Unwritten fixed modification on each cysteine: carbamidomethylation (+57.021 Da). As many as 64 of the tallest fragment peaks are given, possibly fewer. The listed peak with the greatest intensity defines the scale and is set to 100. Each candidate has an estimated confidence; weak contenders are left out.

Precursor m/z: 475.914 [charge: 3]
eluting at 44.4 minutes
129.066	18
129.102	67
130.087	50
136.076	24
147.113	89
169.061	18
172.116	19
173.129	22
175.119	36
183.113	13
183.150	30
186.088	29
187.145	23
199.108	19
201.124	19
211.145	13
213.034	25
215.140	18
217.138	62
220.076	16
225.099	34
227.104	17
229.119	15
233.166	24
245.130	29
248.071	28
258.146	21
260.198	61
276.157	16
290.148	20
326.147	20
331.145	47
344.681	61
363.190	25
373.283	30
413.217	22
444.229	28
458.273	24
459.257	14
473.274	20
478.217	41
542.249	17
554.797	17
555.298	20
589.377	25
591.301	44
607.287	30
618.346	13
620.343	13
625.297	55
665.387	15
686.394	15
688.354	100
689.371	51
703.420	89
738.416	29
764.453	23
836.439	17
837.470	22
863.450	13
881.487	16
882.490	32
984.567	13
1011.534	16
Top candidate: SHTLEGLPLDTDK, secure
Modifications: none; Theoretical neutral mass: 1424.7147 Da; From protein: Dystroglycan 1 (DAG1, A0A6J2CE29)
Annotation: 688.354 [y6]; 147.113 [y1]; 129.102 [y1-H2O]; 344.681 [y6 2+]; 625.297 [b6]; 130.087 [y1-NH3]; 591.301 [y5]; 478.217 [y4]; 225.099 [b2]; 607.287 [b6-H2O]; 363.190 [y3]; 326.147 [b3]; 542.249 [internal-PLDTD]

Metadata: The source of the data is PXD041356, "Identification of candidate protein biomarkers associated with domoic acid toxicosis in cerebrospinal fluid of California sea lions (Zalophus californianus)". This one is from Zalophus californianus. Proteomics of cerebrospinal fluid from stranded California sea lions to find candidate biomarkers of domoic acid toxicosis. Animals were grouped as acute toxicosis (n=8), chronic toxicosis (n=19) or no toxicosis (n=13), with 40 post-mortem CSF samples analysed label-free. Recorded for this sample: material: cerebrospinal fluid; setting: stranded animals in rehabilitation, collected post-mortem. Proteins were proteolysed with trypsin. Acquired on Orbitrap Fusion Lumos.